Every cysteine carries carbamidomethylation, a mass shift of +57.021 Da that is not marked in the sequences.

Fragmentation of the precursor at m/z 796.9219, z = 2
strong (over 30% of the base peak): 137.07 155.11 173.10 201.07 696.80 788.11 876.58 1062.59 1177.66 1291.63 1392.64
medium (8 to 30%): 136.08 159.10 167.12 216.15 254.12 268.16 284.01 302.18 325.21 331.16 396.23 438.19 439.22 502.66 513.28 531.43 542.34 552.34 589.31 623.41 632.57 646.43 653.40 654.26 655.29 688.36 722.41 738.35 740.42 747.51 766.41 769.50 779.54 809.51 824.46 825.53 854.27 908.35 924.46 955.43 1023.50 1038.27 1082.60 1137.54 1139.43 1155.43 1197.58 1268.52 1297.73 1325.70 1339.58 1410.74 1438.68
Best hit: R[+10.0083]EPFLLSGGDDGALK[+8.0142] (confidence 0.98)
Theoretical neutral mass: 1591.8325 Da | Precursor error: -2.0 ppm | From protein: Glutamate-rich WD repeat-containing protein 1 (GRWD1, Q9BQ67) | Observed mass: 1591.829 Da | Order not shown by the fragments: R1-E2, P3-L5, G8-D10, G12-A13
Fragment assignments: 155.11 -> y1; 396.23 -> y4; 740.42 -> y8; 1297.73 -> y13; 653.40 -> b5; 766.41 -> b6; 1082.60 -> b10; 1197.58 -> b11; 1325.70 -> b13; 1438.68 -> b14; 137.07 -> y1-H2O; 722.41 -> y8-H2O; 738.35 -> a6; 268.16 -> y2 or a2; 788.11 -> parent-H2O²⁺

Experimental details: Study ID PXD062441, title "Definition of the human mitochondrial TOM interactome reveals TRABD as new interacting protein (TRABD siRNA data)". Biological source: Homo sapiens. Sample details: strain: HEK293 Flp-In T-REx; material: whole cell lysate; medium: SILAC DMEM high glucose with 10% dialyzed FBS; time: 72 h after siRNA transfection; silac mix: TRABD siRNA versus non-targeting siRNA. Proteins were cut into peptides with trypsin. Acquisition: HCD on Orbitrap Ascend. Fragment m/z values are accurate only to about 0.5.